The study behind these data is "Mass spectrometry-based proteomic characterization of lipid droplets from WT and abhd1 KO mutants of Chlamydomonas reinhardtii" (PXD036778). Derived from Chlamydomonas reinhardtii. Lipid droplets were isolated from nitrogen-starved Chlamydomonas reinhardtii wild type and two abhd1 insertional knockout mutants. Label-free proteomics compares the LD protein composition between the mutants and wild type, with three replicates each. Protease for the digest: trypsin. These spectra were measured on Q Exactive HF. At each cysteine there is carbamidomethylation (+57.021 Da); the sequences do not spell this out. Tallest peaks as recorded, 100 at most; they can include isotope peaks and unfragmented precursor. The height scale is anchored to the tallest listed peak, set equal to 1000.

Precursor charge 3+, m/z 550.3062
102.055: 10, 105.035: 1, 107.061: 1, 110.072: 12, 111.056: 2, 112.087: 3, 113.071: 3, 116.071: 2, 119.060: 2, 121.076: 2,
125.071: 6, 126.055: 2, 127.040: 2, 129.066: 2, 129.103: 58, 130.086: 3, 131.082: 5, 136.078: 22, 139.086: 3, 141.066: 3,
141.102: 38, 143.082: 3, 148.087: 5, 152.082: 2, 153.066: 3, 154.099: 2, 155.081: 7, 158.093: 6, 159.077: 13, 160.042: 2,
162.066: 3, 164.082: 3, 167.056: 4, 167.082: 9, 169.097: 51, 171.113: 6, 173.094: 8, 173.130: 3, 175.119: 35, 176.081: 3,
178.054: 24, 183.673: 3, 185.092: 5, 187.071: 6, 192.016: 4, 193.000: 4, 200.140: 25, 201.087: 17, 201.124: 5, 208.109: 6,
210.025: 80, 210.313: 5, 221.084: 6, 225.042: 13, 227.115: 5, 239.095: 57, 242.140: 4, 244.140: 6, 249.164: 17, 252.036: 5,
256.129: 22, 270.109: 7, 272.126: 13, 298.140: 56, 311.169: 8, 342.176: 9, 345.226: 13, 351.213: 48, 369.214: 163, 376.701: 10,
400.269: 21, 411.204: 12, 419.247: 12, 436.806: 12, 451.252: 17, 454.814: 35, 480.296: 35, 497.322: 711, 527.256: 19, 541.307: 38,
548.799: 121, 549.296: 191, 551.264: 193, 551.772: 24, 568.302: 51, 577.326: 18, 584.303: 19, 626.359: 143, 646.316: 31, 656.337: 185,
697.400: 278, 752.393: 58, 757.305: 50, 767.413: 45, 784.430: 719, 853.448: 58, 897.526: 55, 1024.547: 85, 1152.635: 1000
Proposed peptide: PAEAKPSALSAEPPRK (confidence 99%)
Mods: none
Molecular formula: C72H121N21O23
Calculated monoisotopic mass: 1647.8944 Da
Bond coverage: 9 of 15
Taxon: Chlamydomonas reinhardtii
Observed mass: 1647.897 Da
Cleavage: one end was not made by the enzyme
Order not shown by the fragments: P1-A2, A4-K5, P6-A8, P14-K16
Marked peaks: imm. E 102.055, imm. R-NH3 112.087, y1-H2O 129.103, y1-NH3 130.086, internal SA-CO 131.082, internal SA-H2O 141.066, a2 141.102, internal SA 159.077, internal PS-H2O 167.082, b2 169.097, internal AE-CO 173.094, internal LS-CO 173.130, internal PS 185.092, internal AK 200.140, internal AE 201.087, internal LS 201.124, y4++ 249.164, internal PSA 256.129, internal AEA 272.126, b3 298.140, internal PPR 351.213, internal PSAL 369.214, b8++ 376.701, y3 400.269, y4-NH3 480.296, y4 497.322, y11-NH3++ 568.302, y5 626.359, y6 697.400, b8 752.393, y7-NH3 767.413, y7 784.430, y8 897.526, y11 1152.635